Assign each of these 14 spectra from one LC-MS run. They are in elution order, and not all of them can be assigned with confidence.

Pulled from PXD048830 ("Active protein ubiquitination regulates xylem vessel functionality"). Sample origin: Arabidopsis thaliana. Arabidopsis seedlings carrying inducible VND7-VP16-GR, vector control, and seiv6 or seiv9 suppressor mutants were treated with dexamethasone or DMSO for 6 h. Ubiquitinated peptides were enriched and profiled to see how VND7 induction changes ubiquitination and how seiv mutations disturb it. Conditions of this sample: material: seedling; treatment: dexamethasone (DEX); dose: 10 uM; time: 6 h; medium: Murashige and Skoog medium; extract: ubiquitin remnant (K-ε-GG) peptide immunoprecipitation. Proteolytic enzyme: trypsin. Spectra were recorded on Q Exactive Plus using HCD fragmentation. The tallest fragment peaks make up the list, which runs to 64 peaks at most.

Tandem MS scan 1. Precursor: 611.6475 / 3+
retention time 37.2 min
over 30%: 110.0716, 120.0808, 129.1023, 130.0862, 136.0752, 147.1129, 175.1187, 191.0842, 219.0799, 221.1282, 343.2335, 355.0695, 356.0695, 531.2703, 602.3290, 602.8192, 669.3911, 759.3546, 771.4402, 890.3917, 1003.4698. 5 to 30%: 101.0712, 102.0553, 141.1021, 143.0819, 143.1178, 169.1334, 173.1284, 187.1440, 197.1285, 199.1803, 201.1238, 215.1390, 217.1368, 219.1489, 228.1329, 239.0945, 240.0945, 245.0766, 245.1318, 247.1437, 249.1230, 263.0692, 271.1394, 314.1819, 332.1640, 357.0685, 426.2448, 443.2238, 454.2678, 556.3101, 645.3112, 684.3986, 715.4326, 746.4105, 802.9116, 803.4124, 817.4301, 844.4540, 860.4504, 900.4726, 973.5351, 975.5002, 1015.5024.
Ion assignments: immonium Q at 101.0712, immonium E at 102.0553, y(1)-H2O at 129.1023, y(1)-NH3 at 130.0862, y(1) at 147.1129, b(2) at 314.1819, y(3) at 343.2335, b(3) at 443.2238, y(4)-NH3 at 454.2678, b(4) at 556.3101, b(5) at 669.3911, y(6) at 684.3986, y(7) at 771.4402, y(8) at 900.4726, y(9) at 1015.5024
Best candidate: AK(+114.04)EILM(+15.99)DESNVQPVK selected as M+2 99%
Explained intensity: 29%
Cleavages seen: 10 of 14
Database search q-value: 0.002

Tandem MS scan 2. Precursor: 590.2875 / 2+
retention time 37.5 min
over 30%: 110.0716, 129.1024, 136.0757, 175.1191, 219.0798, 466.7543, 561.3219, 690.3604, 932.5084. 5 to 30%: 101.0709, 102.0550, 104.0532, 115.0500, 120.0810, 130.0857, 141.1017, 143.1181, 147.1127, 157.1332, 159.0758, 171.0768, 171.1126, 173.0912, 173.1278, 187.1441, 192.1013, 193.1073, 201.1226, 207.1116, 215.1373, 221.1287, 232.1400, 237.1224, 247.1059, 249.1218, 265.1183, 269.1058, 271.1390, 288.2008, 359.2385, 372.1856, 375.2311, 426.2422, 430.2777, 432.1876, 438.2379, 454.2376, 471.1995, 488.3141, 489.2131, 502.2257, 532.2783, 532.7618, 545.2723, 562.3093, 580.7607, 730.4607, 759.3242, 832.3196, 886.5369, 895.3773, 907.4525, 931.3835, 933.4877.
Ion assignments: immonium E at 102.0550, immonium M at 104.0532, y(1) at 175.1191, a(2) at 219.0798, y(2) at 288.2008, y(3) at 359.2385, y(4) at 430.2777, y(7)++ at 466.7543, b(3)-H2O at 471.1995, b(3) at 489.2131, y(8)++ at 532.2783, y(5) at 561.3219, y(6) at 690.3604, y(7) at 932.5084
Best candidate: DMK(+114.04)EMAALR selected as M+1 99%
Explained intensity: 36%
Cleavages seen: 8 of 8
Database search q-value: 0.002

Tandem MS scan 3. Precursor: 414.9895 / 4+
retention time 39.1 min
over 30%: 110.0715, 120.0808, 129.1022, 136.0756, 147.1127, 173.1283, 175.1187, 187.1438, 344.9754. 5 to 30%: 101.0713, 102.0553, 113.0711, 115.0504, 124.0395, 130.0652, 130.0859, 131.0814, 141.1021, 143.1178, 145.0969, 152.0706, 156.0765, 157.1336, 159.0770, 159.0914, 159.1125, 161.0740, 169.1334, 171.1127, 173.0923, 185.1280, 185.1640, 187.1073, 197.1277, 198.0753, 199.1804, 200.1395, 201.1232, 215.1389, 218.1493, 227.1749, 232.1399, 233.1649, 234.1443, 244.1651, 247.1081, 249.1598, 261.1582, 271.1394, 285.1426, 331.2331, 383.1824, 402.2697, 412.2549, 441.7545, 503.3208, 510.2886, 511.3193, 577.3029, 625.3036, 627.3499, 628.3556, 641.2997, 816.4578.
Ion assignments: y(1)-H2O at 129.1022, y(1)-NH3 at 130.0859, y(1) at 147.1127, y(2)-H2O at 200.1395, y(2)-NH3 at 201.1232, y(2) at 218.1493, y(3) at 331.2331, y(4) at 402.2697, b(4) at 412.2549, y(5) at 503.3208
Best candidate: KSPVAK(+114.04)DVDVTALAK selected as M+1 65%; or K(+114.04)SPVAKDVDVTALAK selected as M+1 25%
Localization is not certain.

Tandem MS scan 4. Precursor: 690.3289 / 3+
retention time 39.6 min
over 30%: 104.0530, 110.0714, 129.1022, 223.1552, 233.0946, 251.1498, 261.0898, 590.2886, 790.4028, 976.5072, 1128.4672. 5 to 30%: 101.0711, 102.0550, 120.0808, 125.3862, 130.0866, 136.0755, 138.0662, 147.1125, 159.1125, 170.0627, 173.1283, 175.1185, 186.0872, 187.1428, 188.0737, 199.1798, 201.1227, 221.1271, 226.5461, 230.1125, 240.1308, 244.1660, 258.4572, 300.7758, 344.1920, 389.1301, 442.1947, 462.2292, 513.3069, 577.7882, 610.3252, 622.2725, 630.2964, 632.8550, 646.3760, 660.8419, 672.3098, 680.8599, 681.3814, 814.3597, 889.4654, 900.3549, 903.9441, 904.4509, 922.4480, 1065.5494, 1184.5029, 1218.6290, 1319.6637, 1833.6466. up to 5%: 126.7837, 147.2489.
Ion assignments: immonium Q at 101.0711, immonium E at 102.0550, immonium M at 104.0530, y(1) at 175.1185, a(2) at 233.0946, b(2) at 261.0898, TGDD internal at 389.1301, y(4) at 462.2292, y(5) at 590.2886, y(7) at 790.4028, y(8) at 889.4654, y(16)++ at 903.9441, y(16)++ 13C at 904.4509, y(9) at 976.5072, y(10) at 1218.6290
Best candidate: METGDDVTK(+114.04)SVTVQSAER selected as M+2 90%
Explained intensity: 36%
Cleavages seen: 8 of 17
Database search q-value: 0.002

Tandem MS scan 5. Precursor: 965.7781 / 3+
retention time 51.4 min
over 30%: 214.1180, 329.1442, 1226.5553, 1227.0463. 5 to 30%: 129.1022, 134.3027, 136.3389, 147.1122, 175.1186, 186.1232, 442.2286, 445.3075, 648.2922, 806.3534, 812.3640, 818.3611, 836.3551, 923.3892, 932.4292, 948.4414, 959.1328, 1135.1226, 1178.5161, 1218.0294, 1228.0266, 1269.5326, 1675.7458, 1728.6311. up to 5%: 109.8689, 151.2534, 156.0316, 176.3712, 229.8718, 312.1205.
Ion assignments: y(1) at 175.1186, a(2) at 186.1232, b(2) at 214.1180, b(3)-NH3 at 312.1205, b(3) at 329.1442, b(4) at 442.2286, y(6) at 648.2922, y(8) at 836.3551, y(9) at 923.3892, y(24)-NH3++ at 1218.0294, y(24)++ at 1226.5553, y(24)++ 13C at 1227.0463, y(13) at 1269.5326
Best candidate: NVDLPPGASSSK(+114.04)EEVTGTSSGMGGETER selected as M+2 90%
Explained intensity: 68%
Cleavages seen: 8 of 27
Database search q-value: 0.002

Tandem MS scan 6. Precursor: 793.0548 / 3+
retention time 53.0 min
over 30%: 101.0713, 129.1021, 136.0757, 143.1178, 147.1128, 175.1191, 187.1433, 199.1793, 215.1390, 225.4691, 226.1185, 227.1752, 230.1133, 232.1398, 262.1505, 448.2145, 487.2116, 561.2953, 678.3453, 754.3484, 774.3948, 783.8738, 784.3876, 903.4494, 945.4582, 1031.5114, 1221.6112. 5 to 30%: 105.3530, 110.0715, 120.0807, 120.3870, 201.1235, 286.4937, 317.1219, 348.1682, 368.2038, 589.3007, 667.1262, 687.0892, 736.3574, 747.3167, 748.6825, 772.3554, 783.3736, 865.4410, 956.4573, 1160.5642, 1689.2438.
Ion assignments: immonium Q at 101.0713, immonium Y at 136.0757, y(1) at 175.1191, b(2)-H2O at 226.1185, y(2) at 262.1505, y(4) at 448.2145, b(5) at 487.2116, y(5) at 561.2953, b(7) at 747.3167, y(8) at 903.4494, y(15)++ at 945.4582, b(16)-NH3++ at 956.4573, y(9) at 1031.5114
Best candidate: DKGADPYDLK(+114.04)QQENVLGESR selected as M+1 90%
Explained intensity: 32%
Cleavages seen: 8 of 19
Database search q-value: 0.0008

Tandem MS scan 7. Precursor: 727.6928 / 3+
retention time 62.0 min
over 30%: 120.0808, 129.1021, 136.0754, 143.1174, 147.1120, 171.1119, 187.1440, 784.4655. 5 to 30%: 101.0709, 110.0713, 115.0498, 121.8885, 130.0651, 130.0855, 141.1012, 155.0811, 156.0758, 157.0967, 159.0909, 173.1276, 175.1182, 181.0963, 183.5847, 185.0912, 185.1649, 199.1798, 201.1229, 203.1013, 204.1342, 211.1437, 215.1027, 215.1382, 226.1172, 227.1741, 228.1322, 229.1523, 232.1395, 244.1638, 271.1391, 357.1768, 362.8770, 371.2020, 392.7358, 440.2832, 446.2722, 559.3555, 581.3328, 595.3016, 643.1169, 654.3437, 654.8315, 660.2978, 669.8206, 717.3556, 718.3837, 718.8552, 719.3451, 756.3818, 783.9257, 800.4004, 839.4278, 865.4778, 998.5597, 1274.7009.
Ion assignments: immonium Q at 101.0709, immonium F at 120.0808, y(1)-H2O at 129.1021, y(1)-NH3 at 130.0855, immonium Y at 136.0754, a(2) at 143.1174, y(1) at 147.1120, VG internal at 157.0967, b(2) at 171.1119, y(2) at 204.1342, DV internal at 215.1027, PQ internal at 226.1172, b(3) at 228.1322, b(4) at 357.1768, y(6)++ at 392.7358, y(3) at 446.2722, y(4) at 559.3555, y(6) at 784.4655, y(8) at 998.5597
Best candidate: AVGEDGNTYQFDVPQIK(+114.04)GK selected as M+1 95%
Explained intensity: 50%
Cleavages seen: 9 of 18
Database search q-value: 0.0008

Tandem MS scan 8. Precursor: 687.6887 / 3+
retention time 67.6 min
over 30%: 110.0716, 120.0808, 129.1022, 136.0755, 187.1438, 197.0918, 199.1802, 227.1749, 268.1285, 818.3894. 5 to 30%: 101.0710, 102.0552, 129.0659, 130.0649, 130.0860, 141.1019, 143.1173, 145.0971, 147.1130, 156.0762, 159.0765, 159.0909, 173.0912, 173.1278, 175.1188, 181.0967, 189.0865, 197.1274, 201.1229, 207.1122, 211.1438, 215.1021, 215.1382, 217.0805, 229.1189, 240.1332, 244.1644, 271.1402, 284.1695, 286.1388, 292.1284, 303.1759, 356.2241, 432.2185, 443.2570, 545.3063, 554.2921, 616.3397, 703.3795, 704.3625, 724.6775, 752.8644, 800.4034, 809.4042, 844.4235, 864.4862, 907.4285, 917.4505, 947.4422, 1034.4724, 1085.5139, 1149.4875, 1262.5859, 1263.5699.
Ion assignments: immonium Q at 101.0710, immonium E at 102.0552, y(1) at 175.1188, a(2) at 199.1802, b(2) at 227.1749, y(2) at 303.1759, b(3) at 356.2241, y(3) at 432.2185, b(4) at 443.2570, y(4) at 545.3063, y(5) at 616.3397, y(6) at 703.3795, y(12)++ at 752.8644, y(13)++ at 809.4042, y(7) at 818.3894, y(14)-NH3++ at 844.4235, y(15)++ at 917.4505, y(8) at 947.4422, y(9) at 1034.4724, y(10) at 1149.4875, y(11) at 1262.5859
Best candidate: LLESLK(+114.04)LDSEDSALEQR selected as M+1 99%
Explained intensity: 37%
Cleavages seen: 15 of 16
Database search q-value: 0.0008

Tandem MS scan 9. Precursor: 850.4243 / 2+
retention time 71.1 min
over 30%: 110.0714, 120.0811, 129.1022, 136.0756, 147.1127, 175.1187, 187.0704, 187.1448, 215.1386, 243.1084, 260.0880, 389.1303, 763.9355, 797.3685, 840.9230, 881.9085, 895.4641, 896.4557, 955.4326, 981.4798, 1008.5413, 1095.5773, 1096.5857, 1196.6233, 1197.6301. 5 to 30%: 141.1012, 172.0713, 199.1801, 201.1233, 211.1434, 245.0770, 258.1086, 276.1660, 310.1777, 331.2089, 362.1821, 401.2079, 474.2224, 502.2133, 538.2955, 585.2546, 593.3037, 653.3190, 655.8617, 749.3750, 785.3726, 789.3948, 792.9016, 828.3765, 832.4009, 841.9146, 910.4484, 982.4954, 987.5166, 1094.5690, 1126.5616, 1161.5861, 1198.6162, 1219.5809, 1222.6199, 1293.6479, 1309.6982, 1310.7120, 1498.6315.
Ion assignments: immonium Y at 136.0756, y(1) at 175.1187, b(3) at 260.0880, y(2) at 276.1660, b(4) at 389.1303, b(5) at 502.2133, y(4) at 538.2955, b(6)-H2O at 585.2546, y(5) at 653.3190, b(8)-H2O at 785.3726, y(6) at 895.4641, y(7) at 1008.5413, y(8) at 1095.5773, y(8) 13C at 1096.5857, y(9) at 1196.6233, y(9) 13C at 1197.6301, y(10) at 1309.6982, y(10) 13C at 1310.7120
Best candidate: SGDELTSLK(+114.04)DYVTR selected as M+2 99%
Explained intensity: 37%
Cleavages seen: 10 of 13
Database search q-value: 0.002

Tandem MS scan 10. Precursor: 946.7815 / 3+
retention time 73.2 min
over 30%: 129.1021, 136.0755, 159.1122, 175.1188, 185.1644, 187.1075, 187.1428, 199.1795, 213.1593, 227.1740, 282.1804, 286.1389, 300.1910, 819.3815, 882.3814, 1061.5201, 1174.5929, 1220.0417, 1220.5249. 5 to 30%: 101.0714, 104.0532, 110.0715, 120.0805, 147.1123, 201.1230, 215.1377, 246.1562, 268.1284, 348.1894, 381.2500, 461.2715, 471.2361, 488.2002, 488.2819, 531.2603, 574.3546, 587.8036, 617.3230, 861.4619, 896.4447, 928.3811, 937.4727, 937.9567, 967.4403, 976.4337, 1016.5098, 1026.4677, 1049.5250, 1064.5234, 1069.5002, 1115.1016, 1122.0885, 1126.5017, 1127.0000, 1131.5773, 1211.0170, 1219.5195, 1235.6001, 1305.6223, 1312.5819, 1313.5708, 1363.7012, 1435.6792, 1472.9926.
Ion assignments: immonium M at 104.0532, VS-CO internal at 159.1122, y(1) at 175.1188, a(2) at 185.1644, VS internal at 187.1075, b(2) at 213.1593, y(2) at 246.1562, VGE-H2O internal at 268.1284, b(3)-H2O at 282.1804, VGE internal at 286.1389, b(3) at 300.1910, b(4)-H2O at 381.2500, y(4) at 488.2819, y(8)++ at 531.2603, y(9)++ at 587.8036, y(5) at 617.3230, y(7) at 819.3815, y(8) at 1061.5201, y(19)++ at 1126.5017, y(19)++ 13C at 1127.0000, y(9) at 1174.5929, y(21)-NH3++ at 1211.0170, y(21)++ at 1219.5195, y(23)++ at 1312.5819, b(13)-H2O at 1313.5708
Best candidate: LVSVGEDSVENSDAEMLK(+114.04)SDEELAR selected as M+2 98%
Explained intensity: 48%
Cleavages seen: 11 of 24
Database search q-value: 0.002

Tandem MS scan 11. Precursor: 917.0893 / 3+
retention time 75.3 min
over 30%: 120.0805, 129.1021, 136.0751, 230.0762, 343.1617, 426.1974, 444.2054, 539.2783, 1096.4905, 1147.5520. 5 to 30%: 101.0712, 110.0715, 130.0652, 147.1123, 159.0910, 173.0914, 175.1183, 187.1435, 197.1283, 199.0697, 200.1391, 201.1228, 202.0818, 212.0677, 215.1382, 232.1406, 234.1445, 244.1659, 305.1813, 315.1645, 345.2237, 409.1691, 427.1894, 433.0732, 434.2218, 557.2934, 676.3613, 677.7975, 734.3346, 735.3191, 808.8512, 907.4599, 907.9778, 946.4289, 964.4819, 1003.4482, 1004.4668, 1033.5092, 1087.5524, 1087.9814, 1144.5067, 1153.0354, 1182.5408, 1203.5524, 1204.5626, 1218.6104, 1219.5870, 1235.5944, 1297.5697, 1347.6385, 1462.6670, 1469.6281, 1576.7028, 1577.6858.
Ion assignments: y(1)-H2O at 129.1021, y(1) at 147.1123, immonium W at 159.0910, LT-CO internal at 187.1435, LT-H2O internal at 197.1283, a(2) at 202.0818, b(2)-H2O at 212.0677, LT internal at 215.1382, b(2) at 230.0762, y(2) at 234.1445, y(3) at 305.1813, a(3) at 315.1645, b(3) at 343.1617, b(4)-H2O at 426.1974, y(4) at 434.2218, b(4) at 444.2054, b(5)-H2O at 539.2783, b(5) at 557.2934, y(5) at 676.3613, y(17)++ at 946.4289, y(18)++ at 1003.4482, y(8) at 1033.5092, y(19)-NH3++ at 1087.9814, y(19)++ at 1096.4905, y(20)-NH3++ at 1144.5067, y(10) at 1147.5520, y(20)++ at 1153.0354, y(21)++ at 1203.5524, y(11) at 1218.6104, y(12) at 1347.6385, y(13) at 1462.6670, y(14) at 1576.7028
Best candidate: DNLTLWNSDINDEAGGDEIK(+114.04)EASK selected as M+1 98%
Explained intensity: 61%
Cleavages seen: 17 of 23
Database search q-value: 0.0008

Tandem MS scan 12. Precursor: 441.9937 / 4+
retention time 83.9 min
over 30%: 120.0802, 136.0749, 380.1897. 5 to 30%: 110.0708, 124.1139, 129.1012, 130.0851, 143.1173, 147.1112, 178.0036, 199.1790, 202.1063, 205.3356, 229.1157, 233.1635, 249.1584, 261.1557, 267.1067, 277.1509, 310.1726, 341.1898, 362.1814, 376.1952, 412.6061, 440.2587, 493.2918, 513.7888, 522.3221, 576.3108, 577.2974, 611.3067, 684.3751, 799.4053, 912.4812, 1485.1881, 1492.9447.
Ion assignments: immonium H at 110.0708, y(1)-H2O at 129.1012, y(1)-NH3 at 130.0851, immonium Y at 136.0749, y(1) at 147.1112, ID internal at 229.1157, YI-CO internal at 249.1584, b(2) at 267.1067, YI internal at 277.1509, y(3) at 341.1898, b(3)-H2O at 362.1814, b(3) at 380.1897, y(4) at 440.2587, b(5) at 576.3108, y(6) at 684.3751, y(7) at 799.4053, y(8) at 912.4812
Best candidate: EHLPVYIIDLMVGHK selected as M+1 99%
Explained intensity: 50%
Cleavages seen: 9 of 14
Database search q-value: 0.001

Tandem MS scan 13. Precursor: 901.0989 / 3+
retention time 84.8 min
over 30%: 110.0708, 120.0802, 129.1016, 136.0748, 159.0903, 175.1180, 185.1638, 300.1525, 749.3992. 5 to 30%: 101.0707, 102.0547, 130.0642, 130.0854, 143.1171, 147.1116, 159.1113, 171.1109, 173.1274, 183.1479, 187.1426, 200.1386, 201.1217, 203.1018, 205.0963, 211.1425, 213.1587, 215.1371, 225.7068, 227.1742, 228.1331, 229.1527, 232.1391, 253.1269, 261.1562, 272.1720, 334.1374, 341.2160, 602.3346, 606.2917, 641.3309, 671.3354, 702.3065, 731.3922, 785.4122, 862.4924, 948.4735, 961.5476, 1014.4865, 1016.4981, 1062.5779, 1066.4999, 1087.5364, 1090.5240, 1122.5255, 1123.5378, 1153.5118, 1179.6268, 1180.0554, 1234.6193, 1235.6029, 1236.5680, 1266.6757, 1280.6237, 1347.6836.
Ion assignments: immonium E at 102.0547, immonium F at 120.0802, immonium W at 159.0903, y(1) at 175.1180, b(2) at 205.0963, b(3) at 334.1374, y(4) at 602.3346, y(5) at 749.3992, y(6) at 862.4924, y(7) at 961.5476, y(10) at 1266.6757
Best candidate: FGEWDVNDPSSAEGFTVIFNK(+114.04)AR selected as M+1 85%
Explained intensity: 26%
Cleavages seen: 8 of 22
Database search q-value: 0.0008

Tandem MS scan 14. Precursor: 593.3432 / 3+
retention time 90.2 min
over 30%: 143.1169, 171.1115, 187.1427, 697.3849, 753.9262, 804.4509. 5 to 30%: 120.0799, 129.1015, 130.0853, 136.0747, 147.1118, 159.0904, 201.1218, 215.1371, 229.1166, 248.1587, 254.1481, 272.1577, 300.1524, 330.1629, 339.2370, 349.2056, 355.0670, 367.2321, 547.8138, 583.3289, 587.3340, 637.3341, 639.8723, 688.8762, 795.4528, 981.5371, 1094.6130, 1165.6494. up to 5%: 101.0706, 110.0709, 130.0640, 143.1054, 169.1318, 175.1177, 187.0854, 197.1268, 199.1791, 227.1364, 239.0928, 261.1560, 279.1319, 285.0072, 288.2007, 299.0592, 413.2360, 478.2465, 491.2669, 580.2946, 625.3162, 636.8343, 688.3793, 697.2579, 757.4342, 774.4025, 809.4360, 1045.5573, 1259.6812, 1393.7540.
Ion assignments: immonium F at 120.0799, y(1)-H2O at 129.1015, y(1)-NH3 at 130.0853, a(2) at 143.1169, y(1) at 147.1118, immonium W at 159.0904, b(2) at 171.1115, IT-CO internal at 187.1427, IT-H2O internal at 197.1268, ID-CO internal at 201.1218, IT internal at 215.1371, ID internal at 229.1166, y(2) at 248.1587, b(3)-H2O at 254.1481, b(3) at 272.1577, DIA internal at 300.1524, TID internal at 330.1629, y(3) at 349.2056, b(4)-H2O at 367.2321, IDIA internal at 413.2360, y(4) at 478.2465, y(7)++ at 491.2669, y(8)++ at 547.8138, y(9)++ at 583.3289, precursor-H2O+++ at 587.3340, y(5) at 625.3162, y(10)++ at 639.8723, y(11)-H2O++ at 688.3793, y(11)-NH3++ at 688.8762, y(11)++ at 697.3849, y(12)++ at 753.9262, y(6) at 795.4528, y(13)++ at 804.4509, y(7) at 981.5371, y(8) at 1094.6130, y(9) at 1165.6494, y(11) at 1393.7540
Best candidate: GITIDIALWK(+42.05)FETTK 90%
Explained intensity: 85%
Cleavages seen: 13 of 14